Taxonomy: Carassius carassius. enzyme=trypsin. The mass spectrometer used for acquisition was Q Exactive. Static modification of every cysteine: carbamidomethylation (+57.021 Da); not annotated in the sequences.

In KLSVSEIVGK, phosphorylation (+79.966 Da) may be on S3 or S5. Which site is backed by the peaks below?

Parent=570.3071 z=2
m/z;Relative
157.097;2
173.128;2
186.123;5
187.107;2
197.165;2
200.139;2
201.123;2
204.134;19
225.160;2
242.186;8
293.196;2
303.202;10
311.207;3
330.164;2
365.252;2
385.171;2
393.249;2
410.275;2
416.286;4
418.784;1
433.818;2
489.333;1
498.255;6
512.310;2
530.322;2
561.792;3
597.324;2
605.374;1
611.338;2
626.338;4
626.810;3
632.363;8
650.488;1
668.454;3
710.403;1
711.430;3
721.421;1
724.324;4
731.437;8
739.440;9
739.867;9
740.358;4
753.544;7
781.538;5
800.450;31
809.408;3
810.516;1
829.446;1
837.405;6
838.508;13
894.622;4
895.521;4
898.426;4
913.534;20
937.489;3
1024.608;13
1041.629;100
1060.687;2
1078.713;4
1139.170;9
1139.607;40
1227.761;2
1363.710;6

The assignment to S3 agrees with y6 at 632.363 and y7 at 731.437, while the assignment to S5 does not. The residue carrying it is S3: KLS(ph)VSEIVGK.

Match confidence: 99%
Fragment assignments: {"y2-18": 186.12, "y2-17": 187.11, "y2": 204.13, "b2-17": 225.16, "b2": 242.19, "y3": 303.20, "b3-98": 311.21, "internal SEI": 330.16, "b4-98": 410.28, "y4": 416.29, "precursor-17^2": 561.79, "y6": 632.36, "b6": 724.32, "y7": 731.44, "b7-98": 739.44, "y8-98": 800.45, "b7": 837.41, "b8-98": 838.51, "b9-98": 895.52, "y8": 898.43, "y9-98": 913.53, "precursor": 1139.61}